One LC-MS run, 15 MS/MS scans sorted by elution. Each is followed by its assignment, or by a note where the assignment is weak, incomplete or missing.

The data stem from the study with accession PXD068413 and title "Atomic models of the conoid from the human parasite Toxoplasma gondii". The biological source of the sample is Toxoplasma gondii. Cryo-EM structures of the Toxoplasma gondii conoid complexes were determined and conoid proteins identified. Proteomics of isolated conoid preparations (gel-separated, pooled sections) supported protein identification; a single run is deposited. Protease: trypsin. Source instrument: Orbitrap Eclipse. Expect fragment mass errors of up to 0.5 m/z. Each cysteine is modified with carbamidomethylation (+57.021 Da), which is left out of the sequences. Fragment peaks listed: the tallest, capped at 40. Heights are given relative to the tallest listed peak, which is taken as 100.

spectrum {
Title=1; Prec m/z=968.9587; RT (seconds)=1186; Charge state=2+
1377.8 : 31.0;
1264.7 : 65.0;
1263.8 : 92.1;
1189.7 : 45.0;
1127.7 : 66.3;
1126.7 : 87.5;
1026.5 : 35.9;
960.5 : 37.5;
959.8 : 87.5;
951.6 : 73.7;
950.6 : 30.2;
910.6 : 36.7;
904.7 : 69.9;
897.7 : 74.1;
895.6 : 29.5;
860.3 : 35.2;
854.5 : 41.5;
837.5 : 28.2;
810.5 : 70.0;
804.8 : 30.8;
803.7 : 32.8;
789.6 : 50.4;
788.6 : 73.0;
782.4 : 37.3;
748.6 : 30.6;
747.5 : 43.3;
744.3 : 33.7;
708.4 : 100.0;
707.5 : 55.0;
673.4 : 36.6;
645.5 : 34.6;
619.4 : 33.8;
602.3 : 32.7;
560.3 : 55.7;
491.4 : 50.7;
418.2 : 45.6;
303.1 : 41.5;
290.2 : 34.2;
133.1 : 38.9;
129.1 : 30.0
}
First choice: AACEQLHSEYKQCLAK picked at isotope +1 [99%]
Stretches of unproven order: E4-Q5, S8-E9, C13-A15
Fragment matches:
y1-H2O: 129.1
b3: 303.1
y4: 491.4
b5: 560.3
y5: 619.4
b6: 673.4
y6: 747.5
b7: 810.5
b15++: 895.6
y14++: 897.7
y7: 910.6
parent-H2O++: 959.8
b9: 1026.5
y9: 1126.7
y9 13C: 1127.7
b10: 1189.7
y10: 1263.8
y10 13C: 1264.7

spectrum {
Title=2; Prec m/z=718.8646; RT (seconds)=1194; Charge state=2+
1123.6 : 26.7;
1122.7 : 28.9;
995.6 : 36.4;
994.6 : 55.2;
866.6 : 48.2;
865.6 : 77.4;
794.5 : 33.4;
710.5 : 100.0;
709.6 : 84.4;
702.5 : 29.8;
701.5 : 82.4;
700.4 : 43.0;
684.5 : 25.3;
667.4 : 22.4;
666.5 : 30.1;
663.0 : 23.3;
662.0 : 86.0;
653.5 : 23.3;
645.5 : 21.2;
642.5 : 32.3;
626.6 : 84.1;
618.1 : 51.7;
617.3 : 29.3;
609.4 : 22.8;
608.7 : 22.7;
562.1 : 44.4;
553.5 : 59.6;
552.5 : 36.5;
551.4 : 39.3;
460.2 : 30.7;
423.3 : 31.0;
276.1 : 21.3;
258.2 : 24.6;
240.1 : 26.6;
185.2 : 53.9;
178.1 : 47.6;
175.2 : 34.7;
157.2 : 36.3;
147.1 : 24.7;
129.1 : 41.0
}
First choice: LAEQEAQDKFTR picked at isotope +1 [99%]
Stretches of unproven order: none
Fragment matches:
a2: 157.2
y1: 175.2
b2: 185.2
y2-H2O: 258.2
y2: 276.1
y3: 423.3
y4: 551.4
y9++: 562.1
y10-H2O++: 617.3
y10++: 626.6
b6: 642.5
y11++: 662.0
y5: 666.5
parent-H2O++: 709.6
y6: 794.5
y7: 865.6
y7 13C: 866.6
y8: 994.6
y8 13C: 995.6
y9: 1122.7

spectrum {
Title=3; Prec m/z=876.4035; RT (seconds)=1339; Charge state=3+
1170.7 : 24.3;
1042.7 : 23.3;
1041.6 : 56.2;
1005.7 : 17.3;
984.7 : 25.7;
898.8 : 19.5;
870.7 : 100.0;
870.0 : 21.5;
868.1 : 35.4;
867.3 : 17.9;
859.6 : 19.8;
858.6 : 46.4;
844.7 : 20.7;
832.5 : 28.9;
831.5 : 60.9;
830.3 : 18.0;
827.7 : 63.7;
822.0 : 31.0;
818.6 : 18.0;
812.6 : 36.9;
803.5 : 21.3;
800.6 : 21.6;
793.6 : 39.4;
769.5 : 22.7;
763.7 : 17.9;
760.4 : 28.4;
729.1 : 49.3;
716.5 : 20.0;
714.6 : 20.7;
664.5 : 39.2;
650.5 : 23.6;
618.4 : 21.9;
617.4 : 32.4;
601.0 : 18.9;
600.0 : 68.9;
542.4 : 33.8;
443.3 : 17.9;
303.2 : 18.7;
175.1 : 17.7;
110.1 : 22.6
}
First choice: RGEGAFAAAHDDEEEGPGNVGGAEKR picked at isotope +1 [99%]
Stretches of unproven order: R1-A8, D11-E13, P17-N19, G21-E24
Fragment matches:
imm H: 110.1
y1: 175.1
y2: 303.2
a5 or b13+++: 443.3
b11++ or y5-H2O: 542.4
b12++ or b18+++: 600.0
y6: 617.4
y13++: 650.5
b13++: 664.5
y7: 716.5
b14++: 729.1
b8: 760.4
y15-H2O++: 763.7
b15++: 793.6
a9: 803.5
b16++: 822.0
y16++: 830.3
b9: 831.5
b9 13C: 832.5
y17++ or b18++: 898.8
y10: 984.7
b20++: 1005.7
y11: 1041.6
y11 13C: 1042.7
y12: 1170.7

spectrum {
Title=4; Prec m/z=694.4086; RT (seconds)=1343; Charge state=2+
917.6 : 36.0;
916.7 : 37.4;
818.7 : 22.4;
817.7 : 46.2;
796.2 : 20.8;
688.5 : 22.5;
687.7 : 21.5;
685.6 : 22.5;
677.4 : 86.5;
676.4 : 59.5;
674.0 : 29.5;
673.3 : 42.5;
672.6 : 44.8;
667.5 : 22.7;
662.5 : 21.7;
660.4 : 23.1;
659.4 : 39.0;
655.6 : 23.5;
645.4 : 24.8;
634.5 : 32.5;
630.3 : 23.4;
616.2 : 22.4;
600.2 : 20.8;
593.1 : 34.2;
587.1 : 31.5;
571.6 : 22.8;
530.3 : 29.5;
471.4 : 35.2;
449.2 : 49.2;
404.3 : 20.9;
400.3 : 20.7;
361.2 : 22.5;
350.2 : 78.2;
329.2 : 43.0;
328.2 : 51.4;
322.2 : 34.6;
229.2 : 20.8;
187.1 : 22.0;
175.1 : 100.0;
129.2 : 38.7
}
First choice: DVNAAVATIKTKR picked at isotope +1 [99%]
Stretches of unproven order: D1-V2, A7-T8, I9-K10, T11-K12
Fragment matches:
y1: 175.1
a2: 187.1
b4: 400.3
y3: 404.3
b5: 471.4
y10++: 530.3
y11++: 587.1
y5: 645.4
y7: 817.7
y7 13C: 818.7
y8: 916.7

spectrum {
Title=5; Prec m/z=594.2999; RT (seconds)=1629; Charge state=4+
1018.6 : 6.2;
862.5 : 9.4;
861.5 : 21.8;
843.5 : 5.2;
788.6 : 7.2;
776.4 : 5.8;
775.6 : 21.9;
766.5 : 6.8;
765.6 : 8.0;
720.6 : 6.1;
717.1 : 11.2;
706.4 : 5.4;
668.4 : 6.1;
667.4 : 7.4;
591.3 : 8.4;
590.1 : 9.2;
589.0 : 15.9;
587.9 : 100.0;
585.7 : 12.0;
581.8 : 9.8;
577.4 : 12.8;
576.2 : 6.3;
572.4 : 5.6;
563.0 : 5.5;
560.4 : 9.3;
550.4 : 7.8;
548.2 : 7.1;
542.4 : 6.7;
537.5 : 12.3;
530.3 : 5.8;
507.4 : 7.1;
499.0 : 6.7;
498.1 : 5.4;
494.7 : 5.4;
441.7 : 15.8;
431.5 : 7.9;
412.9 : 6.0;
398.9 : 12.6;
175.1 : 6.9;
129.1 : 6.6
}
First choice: SKRPQQVGGGSDYGLHDGYPVR picked at isotope +1 [98%]
Stretches of unproven order: S1-Q6, G9-S11, D12-Y13, G14-L15, D17-V21
Fragment matches:
y1: 175.1
b7++: 412.9
y11+++: 431.5
b8++: 441.7
y9++: 507.4
y16+++: 550.4
y6: 706.4
y15++: 775.6
y7: 843.5

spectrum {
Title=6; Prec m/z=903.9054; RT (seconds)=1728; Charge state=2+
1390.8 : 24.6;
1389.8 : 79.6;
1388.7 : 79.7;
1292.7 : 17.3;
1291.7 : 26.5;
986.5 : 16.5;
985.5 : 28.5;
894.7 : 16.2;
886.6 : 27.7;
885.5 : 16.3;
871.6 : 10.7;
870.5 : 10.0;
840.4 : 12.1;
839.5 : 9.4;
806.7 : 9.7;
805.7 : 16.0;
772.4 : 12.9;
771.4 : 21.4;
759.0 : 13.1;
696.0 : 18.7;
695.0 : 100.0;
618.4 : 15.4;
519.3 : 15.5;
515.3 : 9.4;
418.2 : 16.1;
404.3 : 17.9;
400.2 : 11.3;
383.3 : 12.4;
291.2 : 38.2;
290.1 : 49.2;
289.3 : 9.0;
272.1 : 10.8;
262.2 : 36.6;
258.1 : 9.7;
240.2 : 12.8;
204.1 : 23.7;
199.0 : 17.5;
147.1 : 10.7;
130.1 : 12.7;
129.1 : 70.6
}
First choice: CEKPPCAETDVDLSGK picked at isotope +1 [99%]
Stretches of unproven order: C1-E2, P5-C6, A7-D10
Fragment matches:
y1-H2O: 129.1
y1: 147.1
y2: 204.1
a2: 262.2
b2-H2O: 272.1
b2: 290.1
y3: 291.2
b3-H2O: 400.2
y4: 404.3
b3: 418.2
b4: 515.3
y5: 519.3
y6: 618.4
y13++: 695.0
y14++: 759.0
b6: 772.4
parent-H2O++: 894.7
y12: 1291.7
y12 13C: 1292.7
y13: 1388.7
y13 13C: 1389.8

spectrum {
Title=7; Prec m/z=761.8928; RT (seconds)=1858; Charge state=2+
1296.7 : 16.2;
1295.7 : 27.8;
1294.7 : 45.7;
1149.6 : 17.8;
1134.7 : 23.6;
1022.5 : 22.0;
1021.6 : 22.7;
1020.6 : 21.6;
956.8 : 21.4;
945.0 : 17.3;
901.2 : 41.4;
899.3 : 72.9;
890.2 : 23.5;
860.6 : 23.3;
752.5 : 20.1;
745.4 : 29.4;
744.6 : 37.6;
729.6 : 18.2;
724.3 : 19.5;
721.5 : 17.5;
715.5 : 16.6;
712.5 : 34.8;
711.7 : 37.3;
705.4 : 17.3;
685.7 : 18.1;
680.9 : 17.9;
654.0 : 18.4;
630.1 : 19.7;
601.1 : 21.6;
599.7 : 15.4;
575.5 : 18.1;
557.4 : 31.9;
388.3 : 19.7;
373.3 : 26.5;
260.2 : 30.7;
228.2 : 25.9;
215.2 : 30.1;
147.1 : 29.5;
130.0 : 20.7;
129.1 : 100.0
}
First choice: VKCNCSTDALLLK picked at isotope +1 [99%]
Stretches of unproven order: S6-D8, A9-L10
Fragment matches:
y1-H2O: 129.1
y1: 147.1
b2: 228.2
y2: 260.2
y3: 373.3
b3: 388.3
y5: 557.4
b10++: 575.5
y12++: 711.7
parent-H2O++: 752.5
y8: 860.6
y9: 1020.6
y10: 1134.7
b10: 1149.6
y11: 1294.7
y11 13C: 1295.7

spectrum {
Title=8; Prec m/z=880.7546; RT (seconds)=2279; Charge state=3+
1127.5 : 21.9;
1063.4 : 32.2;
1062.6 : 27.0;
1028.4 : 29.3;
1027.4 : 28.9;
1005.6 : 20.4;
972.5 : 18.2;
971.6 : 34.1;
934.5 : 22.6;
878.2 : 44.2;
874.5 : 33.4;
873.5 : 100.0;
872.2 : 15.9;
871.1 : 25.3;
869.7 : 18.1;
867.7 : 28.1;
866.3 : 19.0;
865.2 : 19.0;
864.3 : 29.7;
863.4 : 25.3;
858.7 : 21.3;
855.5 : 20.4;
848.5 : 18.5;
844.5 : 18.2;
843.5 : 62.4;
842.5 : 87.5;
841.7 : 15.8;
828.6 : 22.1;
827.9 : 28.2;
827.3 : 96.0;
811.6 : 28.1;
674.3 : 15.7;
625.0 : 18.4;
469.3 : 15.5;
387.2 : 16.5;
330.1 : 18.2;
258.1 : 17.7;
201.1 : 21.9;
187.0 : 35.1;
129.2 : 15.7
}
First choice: GEAEEAGEVDPKDKNVEPAALGEER picked at isotope +1 [85%]
Stretches of unproven order: G1-E2, G7-D10, P11-V16, P18-A19, A20-R25
Fragment matches:
b2: 187.0
b3: 258.1
b4: 387.2
y6: 674.3
y15++: 827.3
y8: 842.5
y9: 971.6
y9 13C: 972.5
y19++: 1027.4
y20++: 1062.6
y21++: 1127.5

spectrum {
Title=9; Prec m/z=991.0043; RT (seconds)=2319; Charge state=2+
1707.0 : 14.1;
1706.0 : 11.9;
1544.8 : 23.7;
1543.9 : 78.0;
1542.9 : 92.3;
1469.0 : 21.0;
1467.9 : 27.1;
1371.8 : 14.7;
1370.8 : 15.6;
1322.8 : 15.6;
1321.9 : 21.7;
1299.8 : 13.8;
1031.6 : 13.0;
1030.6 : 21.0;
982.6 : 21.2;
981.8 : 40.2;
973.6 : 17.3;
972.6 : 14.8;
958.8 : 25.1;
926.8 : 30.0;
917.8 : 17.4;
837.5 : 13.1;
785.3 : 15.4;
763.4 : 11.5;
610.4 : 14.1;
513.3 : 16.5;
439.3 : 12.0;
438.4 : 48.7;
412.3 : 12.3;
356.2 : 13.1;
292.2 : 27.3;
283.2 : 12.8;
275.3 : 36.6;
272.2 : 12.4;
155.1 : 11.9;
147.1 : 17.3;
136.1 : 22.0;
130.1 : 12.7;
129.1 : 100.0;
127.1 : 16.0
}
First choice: GPQETPARPFAFAGDYKK picked at isotope +1 [99%]
Stretches of unproven order: G1-P2, P6-R8, P9-D15
Fragment matches:
a2: 127.1
y1-H2O: 129.1
imm Y: 136.1
y1: 147.1
b2: 155.1
y2: 275.3
b3: 283.2
b4: 412.3
y3: 438.4
y3 13C: 439.3
b5: 513.3
b6 or y5: 610.4
y14++: 785.3
b8: 837.5
parent-H2O++: 981.8
y11 or b12: 1299.8
y12 or b13: 1370.8
y13: 1467.9
y13 13C: 1469.0
b15: 1542.9
b15 13C: 1543.9
b16: 1706.0
b16 13C: 1707.0

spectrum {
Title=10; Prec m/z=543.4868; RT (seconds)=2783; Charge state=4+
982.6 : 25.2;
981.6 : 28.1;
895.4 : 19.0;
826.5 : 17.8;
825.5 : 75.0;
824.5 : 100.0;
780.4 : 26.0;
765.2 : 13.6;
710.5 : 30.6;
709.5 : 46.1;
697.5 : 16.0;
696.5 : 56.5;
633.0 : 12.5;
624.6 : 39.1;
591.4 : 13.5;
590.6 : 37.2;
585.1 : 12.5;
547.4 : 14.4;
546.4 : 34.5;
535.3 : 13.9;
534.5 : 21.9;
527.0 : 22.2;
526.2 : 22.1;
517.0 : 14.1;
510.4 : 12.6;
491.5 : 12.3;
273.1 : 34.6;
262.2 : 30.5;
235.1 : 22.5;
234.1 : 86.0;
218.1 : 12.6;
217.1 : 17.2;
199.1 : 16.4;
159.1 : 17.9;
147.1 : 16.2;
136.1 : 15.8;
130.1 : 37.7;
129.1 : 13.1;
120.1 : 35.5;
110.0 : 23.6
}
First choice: NWTGIAHPDFHN(deam)GDAETCK [85%]
Stretches of unproven order: N1-W2, T3-A6, H7-D9, N12-C18
Fragment matches:
imm H: 110.0
imm F: 120.1
y1-H2O: 129.1
y1: 147.1
imm W: 159.1
a2: 273.1
y13+++: 510.4
y9++: 517.0
y10++: 590.6
y17+++: 624.6
y12++ or b12++: 696.5
y13++: 765.2
y7 or b7: 780.4
y8: 895.4

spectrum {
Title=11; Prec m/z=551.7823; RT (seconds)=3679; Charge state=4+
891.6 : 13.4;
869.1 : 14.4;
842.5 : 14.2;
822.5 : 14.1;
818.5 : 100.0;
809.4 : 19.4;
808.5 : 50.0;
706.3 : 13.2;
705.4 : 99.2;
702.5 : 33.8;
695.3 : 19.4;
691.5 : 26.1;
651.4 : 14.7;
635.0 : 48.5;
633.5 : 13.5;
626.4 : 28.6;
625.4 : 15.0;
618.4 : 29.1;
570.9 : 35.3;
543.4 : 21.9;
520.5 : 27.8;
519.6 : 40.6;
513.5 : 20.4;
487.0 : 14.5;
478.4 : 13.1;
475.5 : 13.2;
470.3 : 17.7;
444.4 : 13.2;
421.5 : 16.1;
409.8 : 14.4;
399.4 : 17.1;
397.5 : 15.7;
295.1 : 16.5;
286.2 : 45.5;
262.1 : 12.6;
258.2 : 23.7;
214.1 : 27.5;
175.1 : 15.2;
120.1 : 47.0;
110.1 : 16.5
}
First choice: VCAHIGALLQDLEDRHEAR picked at isotope +1 [90%]
Stretches of unproven order: V1-L8, L12-A18
Fragment matches:
imm H: 110.1
y1: 175.1
y8++: 513.5
y9++: 570.9
y10++: 635.0
y11++: 691.5
b8: 822.5

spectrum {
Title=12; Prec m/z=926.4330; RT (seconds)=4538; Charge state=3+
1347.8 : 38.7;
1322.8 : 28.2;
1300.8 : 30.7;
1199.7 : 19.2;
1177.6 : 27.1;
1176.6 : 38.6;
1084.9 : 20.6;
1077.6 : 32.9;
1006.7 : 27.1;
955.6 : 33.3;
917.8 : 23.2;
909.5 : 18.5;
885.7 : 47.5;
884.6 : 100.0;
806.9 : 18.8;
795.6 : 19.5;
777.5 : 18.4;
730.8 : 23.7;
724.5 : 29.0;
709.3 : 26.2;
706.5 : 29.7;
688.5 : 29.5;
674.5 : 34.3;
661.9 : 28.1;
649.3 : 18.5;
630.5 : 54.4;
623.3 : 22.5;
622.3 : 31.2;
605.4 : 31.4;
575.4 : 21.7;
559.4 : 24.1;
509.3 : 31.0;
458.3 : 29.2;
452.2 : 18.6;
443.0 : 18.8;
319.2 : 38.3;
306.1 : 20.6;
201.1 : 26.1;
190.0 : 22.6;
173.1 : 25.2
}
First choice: SISSHSTFDDVTAETDEAPVLAEVEK [90%]
Stretches of unproven order: S1-I2, S3-D10, T12-E14, P19-V20, A22-K26
Fragment matches:
b2: 201.1
y8++: 443.0
y5: 575.4
y6: 688.5
y13-H2O++: 706.5
y8: 884.6
y8 13C: 885.7
y9: 955.6
b10: 1077.6
y10: 1084.9
b11: 1176.6
b11 13C: 1177.6
y11: 1199.7
y12: 1300.8

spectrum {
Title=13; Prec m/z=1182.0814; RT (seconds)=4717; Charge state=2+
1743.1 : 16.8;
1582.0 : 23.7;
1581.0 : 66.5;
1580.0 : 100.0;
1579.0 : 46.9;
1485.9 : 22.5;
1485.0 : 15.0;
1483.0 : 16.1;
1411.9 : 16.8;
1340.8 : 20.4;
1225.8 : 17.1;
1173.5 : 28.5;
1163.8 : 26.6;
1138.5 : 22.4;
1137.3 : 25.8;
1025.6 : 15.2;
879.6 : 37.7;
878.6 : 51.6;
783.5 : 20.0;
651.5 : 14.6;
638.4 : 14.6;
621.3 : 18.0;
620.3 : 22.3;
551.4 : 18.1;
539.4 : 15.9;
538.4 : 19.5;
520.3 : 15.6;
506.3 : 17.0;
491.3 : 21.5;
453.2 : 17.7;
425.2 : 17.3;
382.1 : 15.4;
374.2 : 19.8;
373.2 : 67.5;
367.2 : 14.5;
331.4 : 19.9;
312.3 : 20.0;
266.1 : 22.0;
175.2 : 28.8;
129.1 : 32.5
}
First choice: AGHTLASTNFHSLFPGGFFPEK picked at isotope +1 [80%]; alternatively AGHTLASTN(deam)FHSLFPGGFFPEK [15%]
Fragment matches (top candidate):
b2: 129.1
b3: 266.1
b4: 367.2
y3: 373.2
y3 13C: 374.2
y4: 520.3
b6: 551.4
b7-H2O: 620.3
b7: 638.4
y8: 878.6
y9: 1025.6
y21-H2O++ or b11: 1137.3
parent-NH3++: 1173.5
y11: 1225.8

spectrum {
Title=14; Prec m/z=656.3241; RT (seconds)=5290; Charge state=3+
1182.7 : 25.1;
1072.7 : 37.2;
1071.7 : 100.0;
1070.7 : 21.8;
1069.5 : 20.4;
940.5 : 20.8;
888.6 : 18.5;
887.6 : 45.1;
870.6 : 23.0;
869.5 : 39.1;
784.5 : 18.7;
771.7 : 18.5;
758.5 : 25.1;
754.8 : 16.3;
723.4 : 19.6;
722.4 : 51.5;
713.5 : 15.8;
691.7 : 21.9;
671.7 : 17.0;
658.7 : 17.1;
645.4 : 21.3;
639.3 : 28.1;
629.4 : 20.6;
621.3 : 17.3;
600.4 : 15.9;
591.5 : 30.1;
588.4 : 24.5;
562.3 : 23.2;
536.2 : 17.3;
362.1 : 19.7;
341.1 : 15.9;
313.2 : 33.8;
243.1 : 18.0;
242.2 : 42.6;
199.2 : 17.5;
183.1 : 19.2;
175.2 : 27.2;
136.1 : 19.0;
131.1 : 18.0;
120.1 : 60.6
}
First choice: ILSCNPVLEAFCNATTR picked at isotope +1 [99%]
Stretches of unproven order: I1-N5, P6-V7, N13-T16
Fragment matches:
imm F: 120.1
y1: 175.2
a2: 199.2
y5: 562.3
b5: 588.4
y10++: 591.5
y6: 722.4
y6 13C: 723.4
b7: 784.5
y7: 869.5
b16-H2O++: 887.6
y8: 940.5
y9: 1069.5
y10: 1182.7

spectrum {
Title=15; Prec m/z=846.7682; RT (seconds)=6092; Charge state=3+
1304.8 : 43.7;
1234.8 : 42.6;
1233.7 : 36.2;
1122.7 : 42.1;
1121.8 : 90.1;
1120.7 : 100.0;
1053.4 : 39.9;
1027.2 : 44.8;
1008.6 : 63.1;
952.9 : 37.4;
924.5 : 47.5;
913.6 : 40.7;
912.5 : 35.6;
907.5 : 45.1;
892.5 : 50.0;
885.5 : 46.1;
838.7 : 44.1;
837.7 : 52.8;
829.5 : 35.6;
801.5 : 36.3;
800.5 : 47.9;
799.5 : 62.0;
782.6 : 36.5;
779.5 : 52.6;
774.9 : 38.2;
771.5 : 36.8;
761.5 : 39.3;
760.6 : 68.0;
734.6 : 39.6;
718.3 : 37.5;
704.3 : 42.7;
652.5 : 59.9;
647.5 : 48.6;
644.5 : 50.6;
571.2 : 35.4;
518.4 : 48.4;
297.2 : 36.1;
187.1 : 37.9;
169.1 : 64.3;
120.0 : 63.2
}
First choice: DAEALHAALLDLPAQTFLEGADAGK picked at isotope +1 [90%]
Stretches of unproven order: D1-A2, E3-A8, L10-D11, P13-Q15, G20-K25
Fragment matches:
imm F: 120.0
b2: 187.1
y6: 518.4
y7: 647.5
y8: 760.6
y8 13C: 761.5
b8: 779.5
b9: 892.5
y9: 907.5
y10: 1008.6
b11: 1120.7
b11 13C: 1121.8
b12: 1233.7
y13: 1304.8